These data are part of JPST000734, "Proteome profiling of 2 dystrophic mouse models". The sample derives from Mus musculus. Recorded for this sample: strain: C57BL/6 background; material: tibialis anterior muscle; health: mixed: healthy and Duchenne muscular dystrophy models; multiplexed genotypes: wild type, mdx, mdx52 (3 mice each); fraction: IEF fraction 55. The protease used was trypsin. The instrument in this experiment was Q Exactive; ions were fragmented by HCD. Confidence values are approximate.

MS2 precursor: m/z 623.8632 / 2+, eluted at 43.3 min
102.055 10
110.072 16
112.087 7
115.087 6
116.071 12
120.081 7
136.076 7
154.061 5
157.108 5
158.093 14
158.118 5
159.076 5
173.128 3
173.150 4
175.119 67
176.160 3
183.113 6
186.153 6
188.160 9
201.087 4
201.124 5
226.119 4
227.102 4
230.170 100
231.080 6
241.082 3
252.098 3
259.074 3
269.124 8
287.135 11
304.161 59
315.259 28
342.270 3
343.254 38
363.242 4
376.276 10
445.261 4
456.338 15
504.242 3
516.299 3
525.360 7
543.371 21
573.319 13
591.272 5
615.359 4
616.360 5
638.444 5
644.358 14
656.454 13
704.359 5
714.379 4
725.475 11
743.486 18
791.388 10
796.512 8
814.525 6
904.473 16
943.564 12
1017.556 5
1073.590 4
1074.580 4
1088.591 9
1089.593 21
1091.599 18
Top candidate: (tmt)-ILSLSAEER
How sure: 99%
PTMs: a TMT 6/10/11-plex tag on the N-terminus | Calculated mass: 1245.7132 Da | Mass error: -1.0 ppm | Bonds covered: 8 of 8 | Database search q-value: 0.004 | Protein: GDP-Man:Man(3)GlcNAc(2)-PP-Dol alpha-1,2-mannosyltransferase (Alg11, Q3TZM9) | Protein positions: 452-460 | Organism: Mus musculus | Specificity: one end was not made by the enzyme
Fragment assignments:
imm E: 102.06
imm R-NH3: 112.09
y1-H2O: 157.11
y1-NH3: 158.09
SA internal: 159.08
LS-CO internal: 173.13
y1: 175.12
LS-H2O internal: 183.11
AE internal: 201.09
LS internal: 201.12
whole tag: 230.17
y2-NH3: 287.14
y2: 304.16
a1: 315.26
b1: 343.25
b2: 456.34
y4: 504.24
b3-H2O: 525.36
b3: 543.37
y5: 591.27
b4-H2O: 638.44
b4: 656.45
y6: 704.36
b5-H2O: 725.48
b5: 743.49
y7: 791.39
b6-H2O: 796.51
b6: 814.53
y8: 904.47
b7: 943.56